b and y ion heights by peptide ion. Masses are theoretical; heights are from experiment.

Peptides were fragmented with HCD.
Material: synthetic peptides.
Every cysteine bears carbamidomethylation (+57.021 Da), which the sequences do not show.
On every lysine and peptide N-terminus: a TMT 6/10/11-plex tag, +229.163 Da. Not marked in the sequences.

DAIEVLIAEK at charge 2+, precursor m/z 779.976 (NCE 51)
345.197	999	b1
376.276	130	y1
416.234	759	b2
505.318	50	y2
529.318	400	b3
576.355	60	y3
658.361	669	b4
689.440	20	y4
757.429	130	b5
870.513	30	b6

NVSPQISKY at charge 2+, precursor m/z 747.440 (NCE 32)
344.213	569	b1
443.282	450	b2
530.314	699	b3
539.339	150	y2
626.371	400	y3
627.366	90	b4
656.903	210	b8²⁺
739.455	330	y4
755.425	240	b5
867.514	90	y5
868.509	220	b6
955.541	110	b7
964.567	999	y6
1051.599	589	y7
1150.667	210	y8

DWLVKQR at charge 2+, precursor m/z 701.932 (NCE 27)
175.119	829	y1
303.178	60	y2
345.197	619	b1
529.837	999	y6²⁺
531.276	250	b2
550.847	100	b5²⁺
644.361	290	b3
660.435	130	y3
743.429	220	b4
759.504	180	y4
872.588	160	y5
1058.667	639	y6
1100.687	50	b5

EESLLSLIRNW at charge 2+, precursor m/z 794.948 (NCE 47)
205.097	50	y1
319.140	40	y2
359.213	360	b1
475.241	80	y3
488.255	430	b2
575.287	849	b3
588.325	40	y4
635.882	30	b9²⁺
688.371	999	b4
701.409	40	y5
788.441	50	y6
801.456	490	b5
888.488	460	b6
901.525	40	y7
1001.572	60	b7
1014.609	30	y8
1101.641	70	y9
1230.684	80	y10

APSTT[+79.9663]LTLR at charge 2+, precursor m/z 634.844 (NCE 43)
175.119	999	y1
288.203	150	y2
301.207	899	b1
342.178	20	y5²⁺
389.251	100	y3
398.260	30	b2
485.292	170	b3
502.335	160	y4
586.340	280	b4